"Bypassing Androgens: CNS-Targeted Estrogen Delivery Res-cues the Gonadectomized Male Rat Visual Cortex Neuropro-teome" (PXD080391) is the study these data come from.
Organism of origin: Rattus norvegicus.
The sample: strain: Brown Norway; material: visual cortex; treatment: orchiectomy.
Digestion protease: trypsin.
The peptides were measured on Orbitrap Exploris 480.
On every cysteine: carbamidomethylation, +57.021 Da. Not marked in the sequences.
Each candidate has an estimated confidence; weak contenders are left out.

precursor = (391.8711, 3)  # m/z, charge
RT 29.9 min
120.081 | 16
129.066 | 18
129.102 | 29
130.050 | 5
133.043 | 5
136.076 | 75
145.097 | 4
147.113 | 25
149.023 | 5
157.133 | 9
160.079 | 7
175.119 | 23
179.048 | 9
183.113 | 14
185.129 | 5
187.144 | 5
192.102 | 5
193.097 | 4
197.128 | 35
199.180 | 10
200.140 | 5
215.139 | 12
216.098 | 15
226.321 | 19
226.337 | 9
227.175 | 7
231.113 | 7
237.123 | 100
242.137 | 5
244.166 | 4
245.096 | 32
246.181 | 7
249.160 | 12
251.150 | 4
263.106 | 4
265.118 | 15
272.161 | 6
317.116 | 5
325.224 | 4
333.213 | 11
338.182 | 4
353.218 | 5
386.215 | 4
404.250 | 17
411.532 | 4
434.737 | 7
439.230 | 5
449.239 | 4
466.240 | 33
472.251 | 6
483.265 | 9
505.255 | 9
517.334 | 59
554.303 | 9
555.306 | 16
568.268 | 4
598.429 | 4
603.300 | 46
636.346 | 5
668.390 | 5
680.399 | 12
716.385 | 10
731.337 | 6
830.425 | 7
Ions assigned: 175.119 is y1 +R; 466.240 is y3 +YQ; 603.300 is y4 +H; 716.385 is y5 +I; 830.425 is y6 +N; 215.139 is a2; 136.076 is imm Y
Matches:
#1 EITNIHYQR - firm, 98%
Modifications: none | Precursor error: -2.0 ppm | Explained intensity: 23% | Backbone bonds with an ion: 5 of 8 | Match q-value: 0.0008 | Precursor neutral mass: 1172.591 Da | Stretches of unproven order: E1-T3, Y7-Q8